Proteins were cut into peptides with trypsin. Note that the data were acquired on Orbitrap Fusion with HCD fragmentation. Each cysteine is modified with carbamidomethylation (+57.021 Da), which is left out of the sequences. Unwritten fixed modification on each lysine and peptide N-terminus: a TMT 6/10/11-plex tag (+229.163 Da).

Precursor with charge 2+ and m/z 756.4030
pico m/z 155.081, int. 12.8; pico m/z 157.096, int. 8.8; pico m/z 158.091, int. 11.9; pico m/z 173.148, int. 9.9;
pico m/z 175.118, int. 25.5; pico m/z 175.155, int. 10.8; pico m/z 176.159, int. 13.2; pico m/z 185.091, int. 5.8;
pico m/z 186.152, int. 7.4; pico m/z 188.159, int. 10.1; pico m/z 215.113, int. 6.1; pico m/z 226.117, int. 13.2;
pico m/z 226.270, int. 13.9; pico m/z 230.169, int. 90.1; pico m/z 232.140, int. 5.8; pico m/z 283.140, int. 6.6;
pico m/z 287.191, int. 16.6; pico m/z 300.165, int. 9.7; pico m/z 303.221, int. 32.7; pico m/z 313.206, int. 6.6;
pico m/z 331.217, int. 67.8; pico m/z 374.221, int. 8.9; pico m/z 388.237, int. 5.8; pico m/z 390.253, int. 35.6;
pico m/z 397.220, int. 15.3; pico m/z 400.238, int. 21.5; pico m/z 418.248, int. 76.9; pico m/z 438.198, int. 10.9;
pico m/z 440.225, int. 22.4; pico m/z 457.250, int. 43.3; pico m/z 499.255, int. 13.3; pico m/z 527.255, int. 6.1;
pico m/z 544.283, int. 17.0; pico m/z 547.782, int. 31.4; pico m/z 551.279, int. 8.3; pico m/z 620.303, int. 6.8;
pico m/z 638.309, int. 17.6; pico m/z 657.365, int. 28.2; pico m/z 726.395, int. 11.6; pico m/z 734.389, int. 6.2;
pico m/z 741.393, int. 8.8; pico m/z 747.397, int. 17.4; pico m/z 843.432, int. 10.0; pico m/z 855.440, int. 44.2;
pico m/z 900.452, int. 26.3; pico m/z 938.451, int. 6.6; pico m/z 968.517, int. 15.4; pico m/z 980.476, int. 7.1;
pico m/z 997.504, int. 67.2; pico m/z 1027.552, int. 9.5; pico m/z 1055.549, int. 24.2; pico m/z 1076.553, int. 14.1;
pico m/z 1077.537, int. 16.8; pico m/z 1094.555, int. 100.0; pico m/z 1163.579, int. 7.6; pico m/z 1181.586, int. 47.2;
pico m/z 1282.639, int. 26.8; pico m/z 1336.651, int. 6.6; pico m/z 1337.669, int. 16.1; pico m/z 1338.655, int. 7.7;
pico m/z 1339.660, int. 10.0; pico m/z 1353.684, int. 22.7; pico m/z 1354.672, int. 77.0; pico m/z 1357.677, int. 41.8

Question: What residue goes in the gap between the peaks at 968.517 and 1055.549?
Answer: The match is serine (S): gap 87.032, residue mass 87.032.

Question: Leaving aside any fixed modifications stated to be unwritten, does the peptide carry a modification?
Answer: The answer is no.

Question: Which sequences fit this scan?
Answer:
  TSPPGGELSPGAGR [0.99]

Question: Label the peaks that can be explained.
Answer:
mz,ion
1094.555,y12
230.169,intact tag
418.248,b2
331.217,b1
997.504,y11
1181.586,y13
855.440,b7
457.250,y5
390.253,a2
303.221,a1
547.782,y12(2+)
657.365,y7
900.452,y10
175.118,y1
1055.549,b9
440.225,y5-NH3
400.238,b2-H2O
747.397,parent-H2O(2+)
544.283,y6
1077.537,y12-NH3
968.517,b8
1076.553,y12-H2O
499.255,y11(2+)
226.117,int PGA
155.081,int PG
158.091,y1-NH3
726.395,b6
438.198,int PPGGE
843.432,y9
1027.552,a9
157.096,int SP-CO
551.279,int PPGGEL
1163.579,y13-H2O
980.476,y11-NH3
283.140,int PGAG
527.255,y6-NH3
215.113,y2-NH3
185.091,int SP
232.140,y2

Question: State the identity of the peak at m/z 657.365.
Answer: The peak at m/z 657.365 belongs to y7, i.e. the last 7 residues (LSPGAGR), charge 1+.

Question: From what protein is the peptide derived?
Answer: Forkhead box protein C2 (FOXC2, Q99958), residues 280 to 293.